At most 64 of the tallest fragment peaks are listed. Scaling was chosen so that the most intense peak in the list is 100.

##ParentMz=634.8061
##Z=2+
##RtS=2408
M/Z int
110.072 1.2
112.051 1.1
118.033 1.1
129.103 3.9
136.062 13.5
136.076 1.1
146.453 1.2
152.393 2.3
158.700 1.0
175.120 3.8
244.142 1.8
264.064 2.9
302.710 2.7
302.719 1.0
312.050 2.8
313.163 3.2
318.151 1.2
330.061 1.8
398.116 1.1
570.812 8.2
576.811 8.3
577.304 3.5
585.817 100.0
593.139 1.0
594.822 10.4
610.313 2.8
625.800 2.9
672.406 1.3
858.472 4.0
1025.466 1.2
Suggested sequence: RSS[+79.9663]GELSSPLR (confidence 0.90)
Elemental formula: C48H86N17O21P
Precursor mass error: +4.3 ppm
Share of listed intensity explained: 61%
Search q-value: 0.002
Precursor neutral mass: 1267.598 Da
Residues the ladder does not order: R1-S2, G4-E5, L6-L10
Peak labels: 175.120 [y1+ +R]; 672.406 [y6+]; 858.472 [y8+ +GE]; 1025.466 [y9+ +S[+79.9663]]; 244.142 [b2+ +RS]; 313.163 [b3-H3PO4+]; 585.817 [prec-H3PO4++]; 625.800 [prec-H2O++]

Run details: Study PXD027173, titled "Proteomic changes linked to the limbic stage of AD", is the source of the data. The sample comes from Homo sapiens. Experimental condition: material: brain tissue, perirhinal cortex; clinical group: Alzheimer's disease (Braak stage III-IV); extract: Fe(III)-IMAC phosphopeptide enrichment. Proteins were subjected to digestion with trypsin. These are HCD spectra acquired on Q Exactive HF.